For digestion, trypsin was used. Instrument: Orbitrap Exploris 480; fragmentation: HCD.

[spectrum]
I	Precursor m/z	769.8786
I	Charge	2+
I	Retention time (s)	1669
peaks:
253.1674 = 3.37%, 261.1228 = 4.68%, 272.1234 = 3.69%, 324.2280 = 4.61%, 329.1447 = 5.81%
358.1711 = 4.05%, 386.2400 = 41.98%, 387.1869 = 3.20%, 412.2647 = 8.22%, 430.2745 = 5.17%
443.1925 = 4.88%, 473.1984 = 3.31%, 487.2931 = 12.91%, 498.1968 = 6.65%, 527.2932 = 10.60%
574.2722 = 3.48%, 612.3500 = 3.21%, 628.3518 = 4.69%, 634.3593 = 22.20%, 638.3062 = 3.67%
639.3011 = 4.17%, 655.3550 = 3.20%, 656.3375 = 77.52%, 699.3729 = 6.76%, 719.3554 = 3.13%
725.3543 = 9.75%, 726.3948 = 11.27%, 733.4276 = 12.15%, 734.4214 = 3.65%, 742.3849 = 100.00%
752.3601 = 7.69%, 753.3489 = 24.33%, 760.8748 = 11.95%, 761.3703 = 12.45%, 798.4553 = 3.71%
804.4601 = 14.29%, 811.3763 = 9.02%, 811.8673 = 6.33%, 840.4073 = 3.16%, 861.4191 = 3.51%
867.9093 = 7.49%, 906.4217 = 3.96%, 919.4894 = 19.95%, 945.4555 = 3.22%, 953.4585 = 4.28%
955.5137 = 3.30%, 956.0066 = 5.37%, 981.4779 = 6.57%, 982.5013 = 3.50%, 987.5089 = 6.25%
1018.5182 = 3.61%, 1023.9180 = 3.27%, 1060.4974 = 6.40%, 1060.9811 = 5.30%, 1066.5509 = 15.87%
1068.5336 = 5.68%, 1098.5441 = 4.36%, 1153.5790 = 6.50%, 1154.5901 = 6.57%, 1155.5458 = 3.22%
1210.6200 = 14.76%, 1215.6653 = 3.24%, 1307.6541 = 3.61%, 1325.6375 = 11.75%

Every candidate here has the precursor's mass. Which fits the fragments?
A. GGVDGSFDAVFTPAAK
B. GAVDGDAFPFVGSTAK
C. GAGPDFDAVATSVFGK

Option A.

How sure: 99%
Ions assigned:
ion	m/z
y(4)	386.2400
y(5)	487.2931
y(6)	634.3593
y(7)	733.4276
y(8)	804.4601
y(9)	919.4894
y(10)	1066.5509
y(11)	1153.5790
y(12)	1210.6200
y(13)	1325.6375
b(4)	329.1447
b(6)	473.1984
precursor-H2O²⁺	760.8748
precursor-NH3²⁺	761.3703
internal-GVD	272.1234
y(11)+i	1154.5901